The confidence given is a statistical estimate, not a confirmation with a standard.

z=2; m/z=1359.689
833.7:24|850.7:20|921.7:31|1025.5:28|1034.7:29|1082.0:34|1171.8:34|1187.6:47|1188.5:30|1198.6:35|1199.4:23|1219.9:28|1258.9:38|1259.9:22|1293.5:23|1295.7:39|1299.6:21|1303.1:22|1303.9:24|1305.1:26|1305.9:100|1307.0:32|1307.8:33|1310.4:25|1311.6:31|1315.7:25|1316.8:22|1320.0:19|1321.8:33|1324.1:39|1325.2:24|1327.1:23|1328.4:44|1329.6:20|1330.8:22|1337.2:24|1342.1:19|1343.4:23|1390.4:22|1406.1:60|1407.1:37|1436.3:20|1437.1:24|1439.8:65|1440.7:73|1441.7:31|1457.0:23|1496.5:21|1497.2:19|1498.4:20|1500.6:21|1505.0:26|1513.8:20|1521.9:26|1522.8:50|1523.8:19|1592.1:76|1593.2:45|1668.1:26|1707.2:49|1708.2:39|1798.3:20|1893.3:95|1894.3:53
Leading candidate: INTEVLGVSVDSVFSHLAW(+31.99)VQTER (medium)
Observed mass: 2717.363 Da
Ions assigned:
833.7:24 (y6-NH3)|850.7:20 (y6)|921.7:31 (y7)|1025.5:28 (n/a)|1034.7:29 (y8)|1082.0:34 (y19^2)|1171.8:34 (y9)|1187.6:47 (n/a)|1188.5:30 (n/a)|1198.6:35 (n/a)|1199.4:23 (n/a)|1219.9:28 (n/a)|1258.9:38 (y10)|1259.9:22 (y10 isotope)|1293.5:23 (n/a)|1295.7:39 (n/a)|1299.6:21 (n/a)|1303.1:22 (n/a)|1303.9:24 (n/a)|1305.1:26 (n/a)|1305.9:100 (n/a)|1307.0:32 (n/a)|1307.8:33 (n/a)|1310.4:25 (n/a)|1311.6:31 (n/a)|1315.7:25 (n/a)|1316.8:22 (n/a)|1320.0:19 (n/a)|1321.8:33 (n/a)|1324.1:39 (n/a)|1325.2:24 (n/a)|1327.1:23 (n/a)|1328.4:44 (n/a)|1329.6:20 (n/a)|1330.8:22 (n/a)|1337.2:24 (n/a)|1342.1:19 (n/a)|1343.4:23 (n/a)|1390.4:22 (n/a)|1406.1:60 (y11)|1407.1:37 (y11 isotope)|1436.3:20 (n/a)|1437.1:24 (n/a)|1439.8:65 (n/a)|1440.7:73 (n/a)|1441.7:31 (n/a)|1457.0:23 (n/a)|1496.5:21 (n/a)|1497.2:19 (n/a)|1498.4:20 (n/a)|1500.6:21 (n/a)|1505.0:26 (y12)|1513.8:20 (n/a)|1521.9:26 (n/a)|1522.8:50 (n/a)|1523.8:19 (n/a)|1592.1:76 (y13)|1593.2:45 (y13 isotope)|1668.1:26 (b16-NH3)|1707.2:49 (y14)|1708.2:39 (y14 isotope)|1798.3:20 (b17)|1893.3:95 (y16)|1894.3:53 (y16 isotope)

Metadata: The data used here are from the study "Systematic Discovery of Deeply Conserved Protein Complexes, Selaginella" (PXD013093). Sample origin: Selaginella moellendorffii. Experimental condition: run type: fraction series; material: green tissue; extract: native protein extract, size exclusion chromatography; fraction: SEC fraction 26. Proteolysis: trypsin. Instrument for these spectra: Orbitrap Fusion Lumos. MS2 resolution: low (0.5 m/z tolerance).